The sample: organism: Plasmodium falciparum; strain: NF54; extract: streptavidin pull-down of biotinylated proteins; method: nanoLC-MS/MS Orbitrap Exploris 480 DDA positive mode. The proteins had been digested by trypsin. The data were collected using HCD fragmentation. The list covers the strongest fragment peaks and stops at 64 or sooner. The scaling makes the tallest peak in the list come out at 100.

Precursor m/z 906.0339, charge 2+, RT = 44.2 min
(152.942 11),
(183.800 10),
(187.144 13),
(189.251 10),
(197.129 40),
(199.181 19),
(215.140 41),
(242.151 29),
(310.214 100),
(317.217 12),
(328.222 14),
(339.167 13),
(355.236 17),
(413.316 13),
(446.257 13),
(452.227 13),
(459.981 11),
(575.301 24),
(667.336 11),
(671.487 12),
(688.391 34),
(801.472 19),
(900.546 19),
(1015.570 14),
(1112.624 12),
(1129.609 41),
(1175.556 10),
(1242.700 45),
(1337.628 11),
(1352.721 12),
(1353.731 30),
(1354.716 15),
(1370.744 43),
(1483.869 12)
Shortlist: {"ITLIQLNDVLIEEGIK": "99%"}
Modified residues: none; Formula: C82H143N19O26; Monoisotopic mass: 1810.0452 Da; Share of listed intensity explained: 75%; Bonds covered: 12 of 15; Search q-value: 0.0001; Neutral mass: 1810.053 Da; Residues the ladder does not order: I1-T2, G14-K16
Annotated peaks:
- 187.14: a2
- 197.13: b2-H2O
- 215.14: b2
- 242.15: internal-IQ
- 310.21: b3-H2O
- 317.22: y3
- 328.22: b3
- 355.24: internal-LIQ
- 446.26: y4
- 575.30: y5
- 688.39: y6
- 801.47: y7
- 900.55: y8
- 1015.57: y9
- 1129.61: y10
- 1242.70: y11
- 1352.72: y12-H2O
- 1353.73: y12-NH3
- 1370.74: y12